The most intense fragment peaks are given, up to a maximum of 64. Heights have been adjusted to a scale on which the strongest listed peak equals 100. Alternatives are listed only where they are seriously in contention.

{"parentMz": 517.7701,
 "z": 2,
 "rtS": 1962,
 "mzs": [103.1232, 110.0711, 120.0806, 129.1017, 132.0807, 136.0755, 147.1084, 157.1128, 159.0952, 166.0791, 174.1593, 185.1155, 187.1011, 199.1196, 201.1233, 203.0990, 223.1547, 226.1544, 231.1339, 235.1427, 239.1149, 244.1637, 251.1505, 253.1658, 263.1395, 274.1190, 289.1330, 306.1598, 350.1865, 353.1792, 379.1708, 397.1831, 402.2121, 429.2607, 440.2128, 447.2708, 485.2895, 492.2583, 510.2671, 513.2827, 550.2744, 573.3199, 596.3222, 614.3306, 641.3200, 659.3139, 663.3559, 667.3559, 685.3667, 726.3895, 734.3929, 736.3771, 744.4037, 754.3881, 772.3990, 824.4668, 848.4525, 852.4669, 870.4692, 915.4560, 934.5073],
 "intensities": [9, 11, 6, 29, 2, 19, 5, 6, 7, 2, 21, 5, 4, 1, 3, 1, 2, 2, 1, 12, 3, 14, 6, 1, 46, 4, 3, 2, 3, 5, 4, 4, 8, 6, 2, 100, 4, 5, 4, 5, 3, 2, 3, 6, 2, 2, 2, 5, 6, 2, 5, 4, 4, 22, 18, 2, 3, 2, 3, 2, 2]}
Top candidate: YVLHTASPF - confident
Chemical formula: C50H71N11O13 | Monoisotopic mass: 1033.5233 Da | Error: +2.3 ppm | Share of listed intensity explained: 36% | Bond coverage: 6 of 8 | Observed mass: 1033.526 Da | Peptide ends: one end was not made by the enzyme
Peak labels: 110.0711 H immonium; 120.0806 F immonium; 136.0755 Y immonium; 235.1427 a2; 263.1395 b2; 397.1831 int. HTAS; 485.2895 a4; 513.2827 b4; 596.3222 b5-H2O; 614.3306 b5; 659.3139 y6; 667.3559 b6-H2O; 685.3667 b6; 744.4037 a7; 754.3881 b7-H2O; 772.3990 b7

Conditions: The proteins had been digested by trypsin.